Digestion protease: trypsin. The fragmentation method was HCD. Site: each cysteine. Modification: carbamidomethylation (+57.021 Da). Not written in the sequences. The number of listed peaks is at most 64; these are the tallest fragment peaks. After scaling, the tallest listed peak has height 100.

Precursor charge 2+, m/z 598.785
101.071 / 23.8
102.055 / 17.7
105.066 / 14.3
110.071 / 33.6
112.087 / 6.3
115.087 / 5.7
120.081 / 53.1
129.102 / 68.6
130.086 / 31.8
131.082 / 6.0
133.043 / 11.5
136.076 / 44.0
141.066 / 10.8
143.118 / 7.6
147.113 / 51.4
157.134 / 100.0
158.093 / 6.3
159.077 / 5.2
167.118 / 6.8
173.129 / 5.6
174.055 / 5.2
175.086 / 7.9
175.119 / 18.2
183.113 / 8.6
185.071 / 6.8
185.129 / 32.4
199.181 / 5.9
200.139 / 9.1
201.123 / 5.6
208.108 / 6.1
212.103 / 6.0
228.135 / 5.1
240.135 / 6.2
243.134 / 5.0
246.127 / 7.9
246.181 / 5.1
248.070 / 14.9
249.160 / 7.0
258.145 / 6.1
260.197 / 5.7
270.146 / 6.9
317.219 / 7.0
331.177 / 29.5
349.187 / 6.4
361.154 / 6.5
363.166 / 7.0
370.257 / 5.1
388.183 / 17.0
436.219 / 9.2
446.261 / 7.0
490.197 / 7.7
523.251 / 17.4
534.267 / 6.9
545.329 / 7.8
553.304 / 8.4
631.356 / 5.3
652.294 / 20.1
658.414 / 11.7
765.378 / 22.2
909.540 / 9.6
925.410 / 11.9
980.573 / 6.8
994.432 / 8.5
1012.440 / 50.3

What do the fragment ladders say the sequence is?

The precursor ion at m/z 598.785 carries charge 2+, so its neutral mass is 1195.555 Da.

Stepping through the y ions from the C-terminus, beginning from water plus a proton (19.018):
y1 147.113: +128.095 = K
y? 349.187: +202.074 = possibly A + M, or D + S
y? 436.219: +87.032 = S
y? 523.251: +87.032 = S
y? 652.294: +129.043 = E
y? 765.378: +113.084 = L/I
y? 925.410: +160.032 = C(+57.02)
y? 1012.440: +87.030 = S
Going from the last y ion to the whole peptide (MH+): 184.12 = possibly A + L/I

These steps get as far as [gap 184.12]SCLESS[gap 202.074]K, leaving the gaps open. L stands for leucine or isoleucine, which have the same mass.

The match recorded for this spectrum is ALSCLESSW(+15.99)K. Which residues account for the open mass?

Gap 184.12 -> AL (184.121)
Gap 202.074 -> W(+15.99) (202.074)
Peptide mass: 1195.554 Da (calculated).

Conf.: 90%
Peak assignments: 147.113: y1 | 349.187: y2 | 436.219: y3 | 523.251: y4 | 652.294: y5 | 765.378: y6 | 925.410: y7 | 1012.440: y8 | 185.129: b2 | 129.102: y1-H2O | 130.086: y1-NH3 | 331.177: y2-H2O | 994.432: y8-H2O | 167.118: b2-H2O | 157.134: a2 | 361.154: int(LSC) | 490.197: int(SCLE) | 102.055: Imm-E | 133.043: Imm-C(cam)